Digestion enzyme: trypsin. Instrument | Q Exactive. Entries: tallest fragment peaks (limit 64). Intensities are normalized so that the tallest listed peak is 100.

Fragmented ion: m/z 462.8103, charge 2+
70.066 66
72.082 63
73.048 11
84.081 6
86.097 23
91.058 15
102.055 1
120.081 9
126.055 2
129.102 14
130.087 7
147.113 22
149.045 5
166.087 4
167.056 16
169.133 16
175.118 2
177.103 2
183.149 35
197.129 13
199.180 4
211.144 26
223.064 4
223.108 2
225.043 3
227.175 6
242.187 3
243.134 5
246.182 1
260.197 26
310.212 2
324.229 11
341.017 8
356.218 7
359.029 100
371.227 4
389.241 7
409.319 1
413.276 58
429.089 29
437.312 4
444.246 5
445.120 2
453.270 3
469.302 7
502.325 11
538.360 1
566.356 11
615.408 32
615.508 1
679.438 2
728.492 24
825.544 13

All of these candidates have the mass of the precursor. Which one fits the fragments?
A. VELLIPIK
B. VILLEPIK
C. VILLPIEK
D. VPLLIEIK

Option D, VPLLIEIK. The counts of b and y ions that match are 4 for A, 4 for B, 4 for C and 10 for D.

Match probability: 99%
Marked peaks:
* 70.066 = immonium P
* 72.082 = immonium V
* 84.081 = immonium K-NH3
* 86.097 = immonium L/I
* 102.055 = immonium E
* 129.102 = y1-H2O
* 130.087 = y1-NH3
* 147.113 = y1
* 169.133 = a2
* 183.149 = internal PL-CO
* 197.129 = b2
* 199.180 = internal LL-CO
* 211.144 = internal PL
* 227.175 = internal LL
* 242.187 = y2-H2O
* 243.134 = internal IE
* 260.197 = y2
* 310.212 = b3
* 324.229 = internal PLL
* 356.218 = internal LIE
* 371.227 = y3-H2O
* 389.241 = y3
* 413.276 = y7++
* 437.312 = internal PLLI
* 469.302 = internal LLIE
* 502.325 = y4
* 566.356 = internal PLLIE
* 615.408 = y5
* 679.438 = internal PLLIEI
* 728.492 = y6
* 825.544 = y7